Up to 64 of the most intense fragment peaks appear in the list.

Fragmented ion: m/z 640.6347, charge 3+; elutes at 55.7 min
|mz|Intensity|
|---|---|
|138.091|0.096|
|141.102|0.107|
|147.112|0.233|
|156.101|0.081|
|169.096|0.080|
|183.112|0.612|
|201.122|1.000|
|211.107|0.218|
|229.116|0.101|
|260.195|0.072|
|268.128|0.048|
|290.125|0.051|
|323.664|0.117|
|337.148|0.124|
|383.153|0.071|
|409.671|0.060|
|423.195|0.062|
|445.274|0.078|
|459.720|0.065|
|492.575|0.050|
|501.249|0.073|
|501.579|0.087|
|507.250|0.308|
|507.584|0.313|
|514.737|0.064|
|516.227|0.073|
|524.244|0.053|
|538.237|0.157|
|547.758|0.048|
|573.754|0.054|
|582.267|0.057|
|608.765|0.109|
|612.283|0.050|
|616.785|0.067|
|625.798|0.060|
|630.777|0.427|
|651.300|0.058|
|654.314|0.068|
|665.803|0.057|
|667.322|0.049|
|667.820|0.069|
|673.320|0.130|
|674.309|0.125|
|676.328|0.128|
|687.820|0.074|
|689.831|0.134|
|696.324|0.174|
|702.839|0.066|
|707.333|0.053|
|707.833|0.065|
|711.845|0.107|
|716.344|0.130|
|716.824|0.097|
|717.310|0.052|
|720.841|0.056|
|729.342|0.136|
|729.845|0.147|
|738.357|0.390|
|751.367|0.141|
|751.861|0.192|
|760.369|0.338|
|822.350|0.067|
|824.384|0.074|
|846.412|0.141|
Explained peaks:
147.112	y1
201.122	a2
211.107	b2-H2O
229.116	b2
260.195	y2
268.128	b3-H2O
383.153	b4-H2O
445.274	y4
547.758	y10++
625.798	y12++
667.322	y13-H2O++
667.820	y13-NH3++
676.328	y13++
702.839	y14-H2O++
711.845	y14++
751.367	y15-H2O++
751.861	y15-NH3++
760.369	y15++
Best candidate: EVGDPATGVPIGNTEANLK with a calcium ion in place of two protons (+37.947 Da); the site is not settled (90%)
Measured neutral mass: 1918.882 Da

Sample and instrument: The origin of the sample is Nitrospira moscoviensis. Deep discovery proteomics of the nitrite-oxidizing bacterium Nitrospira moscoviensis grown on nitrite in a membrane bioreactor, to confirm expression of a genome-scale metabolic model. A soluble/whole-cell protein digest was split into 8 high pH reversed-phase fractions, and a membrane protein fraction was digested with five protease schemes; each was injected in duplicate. Sample conditions: run type: fraction series; strain: M-1; genome: NZ_CP011801.1; material: cells; medium: NOB mineral salts medium with nitrite; setting: membrane bioreactor, steady state; extract: soluble protein fraction, high pH reversed-phase fractionated; fraction: high pH fraction 2. Protein cleavage by trypsin. Instrument: Q Exactive.